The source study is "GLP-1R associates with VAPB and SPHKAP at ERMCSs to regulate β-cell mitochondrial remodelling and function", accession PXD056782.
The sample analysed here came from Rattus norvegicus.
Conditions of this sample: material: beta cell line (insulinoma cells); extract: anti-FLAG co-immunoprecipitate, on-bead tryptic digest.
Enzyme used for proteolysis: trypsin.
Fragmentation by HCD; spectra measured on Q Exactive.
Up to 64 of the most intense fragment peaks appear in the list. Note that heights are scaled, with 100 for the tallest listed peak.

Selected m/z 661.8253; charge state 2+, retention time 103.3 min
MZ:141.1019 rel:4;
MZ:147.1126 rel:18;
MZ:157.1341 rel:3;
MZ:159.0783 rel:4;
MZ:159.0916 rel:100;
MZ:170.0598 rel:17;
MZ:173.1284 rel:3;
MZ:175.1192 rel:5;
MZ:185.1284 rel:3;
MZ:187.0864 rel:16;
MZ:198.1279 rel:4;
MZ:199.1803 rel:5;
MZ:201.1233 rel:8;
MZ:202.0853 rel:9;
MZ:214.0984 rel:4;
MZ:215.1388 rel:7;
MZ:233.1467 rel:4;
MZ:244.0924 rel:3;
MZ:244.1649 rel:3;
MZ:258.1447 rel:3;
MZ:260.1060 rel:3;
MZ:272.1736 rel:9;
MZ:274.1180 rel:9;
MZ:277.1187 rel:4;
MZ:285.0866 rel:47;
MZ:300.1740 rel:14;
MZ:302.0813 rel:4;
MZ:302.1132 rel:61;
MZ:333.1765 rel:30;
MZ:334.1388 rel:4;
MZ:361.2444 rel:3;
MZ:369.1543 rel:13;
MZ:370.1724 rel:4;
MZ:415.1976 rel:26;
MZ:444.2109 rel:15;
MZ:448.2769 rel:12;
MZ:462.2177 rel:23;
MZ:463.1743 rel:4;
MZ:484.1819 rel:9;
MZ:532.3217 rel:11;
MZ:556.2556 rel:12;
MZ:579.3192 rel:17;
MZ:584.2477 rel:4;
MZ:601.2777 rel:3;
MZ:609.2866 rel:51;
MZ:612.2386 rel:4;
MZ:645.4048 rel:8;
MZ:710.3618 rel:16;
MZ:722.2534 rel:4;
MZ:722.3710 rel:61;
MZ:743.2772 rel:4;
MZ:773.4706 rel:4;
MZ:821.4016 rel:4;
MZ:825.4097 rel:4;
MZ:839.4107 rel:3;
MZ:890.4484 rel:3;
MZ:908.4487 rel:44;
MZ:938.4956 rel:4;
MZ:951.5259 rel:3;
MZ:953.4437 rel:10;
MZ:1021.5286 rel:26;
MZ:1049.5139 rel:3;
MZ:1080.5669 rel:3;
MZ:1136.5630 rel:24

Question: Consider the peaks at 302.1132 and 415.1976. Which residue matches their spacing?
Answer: The residue mass of leucine or isoleucine (L/I) is 113.0841, which matches the gap of 113.0844.

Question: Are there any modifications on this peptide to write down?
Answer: No, nothing to report.

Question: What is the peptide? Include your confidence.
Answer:
1. WDLWLFEGEK [0.99]

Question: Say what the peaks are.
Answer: 147.1126 y1, 333.1765 y3, 462.2177 y4, 609.2866 y5, 722.3710 y6, 908.4487 y7, 1021.5286 y8, 1136.5630 y9, 302.1132 b2, 415.1976 b3, 601.2777 b4, 258.1447 y2-H2O, 444.2109 y4-H2O, 274.1180 a2, 277.1187 int FE, 334.1388 int FEG, 159.0916 W immonium

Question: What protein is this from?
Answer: Vacuolar protein sorting 13 homolog B (Vps13b, A0A8I5Y7Q0), residues 2980 to 2989; number of other genes with the same peptide: 1.

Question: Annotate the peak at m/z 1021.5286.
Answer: For m/z 1021.5286, the assignment is y8: the last 8 residues (LWLFEGEK), charge 1+.